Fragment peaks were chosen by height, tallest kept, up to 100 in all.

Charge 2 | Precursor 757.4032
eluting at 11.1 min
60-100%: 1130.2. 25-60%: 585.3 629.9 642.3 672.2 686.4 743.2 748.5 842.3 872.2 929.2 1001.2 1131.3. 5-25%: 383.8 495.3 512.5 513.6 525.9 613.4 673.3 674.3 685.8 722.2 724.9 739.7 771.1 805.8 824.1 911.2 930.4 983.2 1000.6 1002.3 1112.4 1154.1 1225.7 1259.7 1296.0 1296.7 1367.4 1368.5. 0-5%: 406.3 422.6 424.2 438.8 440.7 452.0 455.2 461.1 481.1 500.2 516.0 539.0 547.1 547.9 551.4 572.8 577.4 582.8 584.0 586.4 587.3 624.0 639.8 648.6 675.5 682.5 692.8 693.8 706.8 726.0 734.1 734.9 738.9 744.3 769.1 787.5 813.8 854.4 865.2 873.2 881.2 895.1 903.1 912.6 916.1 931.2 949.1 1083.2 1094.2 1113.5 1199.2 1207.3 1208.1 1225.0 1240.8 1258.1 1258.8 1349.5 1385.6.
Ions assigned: [(585.3, "y6"), (672.2, "y7 +S"), (743.2, "y8 +A"), (872.2, "y9 +E"), (1001.2, "y10 +E"), (1130.2, "y11 +E"), (629.9, "y12++ +K"), (686.4, "y13++ +L"), (722.2, "y14++ +A"), (642.3, "b6"), (771.1, "b7 +E"), (842.3, "b8 +A"), (929.2, "b9 +S"), (613.4, "b12++ +PQA"), (1296.7, "b13 +A"), (1367.4, "b14 +A"), (983.2, "y10-H2O"), (1112.4, "y11-H2O"), (1349.5, "b14-H2O"), (748.5, "prec-H2O++"), (586.4, "y6 M+1"), (673.3, "y7 M+1"), (744.3, "y8 M+1"), (873.2, "y9 M+1"), (930.4, "b9 M+1"), (1002.3, "y10 M+1"), (1131.3, "y11 M+1"), (1368.5, "b14 M+1")]
What it could be:
1. AALKEEEASPQAAAK	99%
Mods: none
Formula: C64H108N18O24
Error: +8.9 ppm
Matched intensity: 72%
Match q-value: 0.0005
Protein: Superfamily II DNA/RNA helicase (C8U37_11046, A0A2T5IJX8)
Protein positions: 398-412
Taxon: Trichococcus patagoniensis
Precursor neutral mass: 1512.792 Da
Residues the ladder does not order: P10-A12

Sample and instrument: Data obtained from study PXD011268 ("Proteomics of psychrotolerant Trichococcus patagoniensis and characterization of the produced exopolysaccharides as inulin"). The material is from Trichococcus patagoniensis. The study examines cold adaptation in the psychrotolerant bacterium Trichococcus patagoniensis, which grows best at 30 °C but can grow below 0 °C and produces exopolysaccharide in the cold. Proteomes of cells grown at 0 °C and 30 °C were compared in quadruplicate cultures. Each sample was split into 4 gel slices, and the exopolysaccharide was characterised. Conditions of this sample: strain: DSM 18806T; material: cells; treatment: growth at 0 °C; extract: French press lysate, in-gel tryptic digest; fraction: gel slice c. Digestion: trypsin. Mass spectrometer: LTQ Orbitrap. Fragmentation method: CID. MS2 resolution: low (0.5 m/z tolerance).